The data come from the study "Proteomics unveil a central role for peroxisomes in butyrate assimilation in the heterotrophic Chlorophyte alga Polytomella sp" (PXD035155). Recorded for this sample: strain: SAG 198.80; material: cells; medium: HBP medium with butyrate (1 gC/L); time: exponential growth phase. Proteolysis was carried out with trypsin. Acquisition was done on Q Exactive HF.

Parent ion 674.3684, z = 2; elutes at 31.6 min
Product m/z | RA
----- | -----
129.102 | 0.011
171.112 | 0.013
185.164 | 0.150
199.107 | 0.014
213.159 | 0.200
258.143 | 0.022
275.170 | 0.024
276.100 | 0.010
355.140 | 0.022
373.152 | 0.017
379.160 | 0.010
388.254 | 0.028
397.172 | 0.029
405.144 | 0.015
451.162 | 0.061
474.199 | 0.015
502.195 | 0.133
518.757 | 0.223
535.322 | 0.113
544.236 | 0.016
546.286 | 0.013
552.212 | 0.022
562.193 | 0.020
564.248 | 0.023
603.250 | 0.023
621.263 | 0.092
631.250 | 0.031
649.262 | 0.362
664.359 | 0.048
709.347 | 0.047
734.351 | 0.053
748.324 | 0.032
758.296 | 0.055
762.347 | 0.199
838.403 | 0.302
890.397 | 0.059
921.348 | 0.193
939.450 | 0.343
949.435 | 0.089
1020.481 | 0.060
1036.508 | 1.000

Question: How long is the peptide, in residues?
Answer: 11 residues.

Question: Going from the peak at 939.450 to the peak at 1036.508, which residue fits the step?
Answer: The observed gap, 97.058, agrees with the residue mass of proline (P), 97.053.

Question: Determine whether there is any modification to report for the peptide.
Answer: Yes, this peptide carries propionamide on C6.

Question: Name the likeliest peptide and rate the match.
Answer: VLVPTC[+71.0371]EFIQK, 90%

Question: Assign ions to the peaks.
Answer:
  129.102 y1-H2O+
  171.112 internal PT-CO
  185.164 a2+
  199.107 internal PT
  213.159 b2+
  258.143 y2-NH3+
  275.170 y2+
  276.100 internal TC[+71.0371]
  355.140 internal PTC[+71.0371]-H2O
  373.152 internal PTC[+71.0371]
  388.254 y3+
  405.144 internal TC[+71.0371]E
  451.162 internal C[+71.0371]EF
  502.195 internal PTC[+71.0371]E
  518.757 y8++
  535.322 y4+
  552.212 internal TC[+71.0371]EF
  564.248 internal C[+71.0371]EFI
  649.262 internal PTC[+71.0371]EF
  664.359 y5+
  762.347 internal PTC[+71.0371]EFI
  838.403 y6+
  939.450 y7+
  1036.508 y8+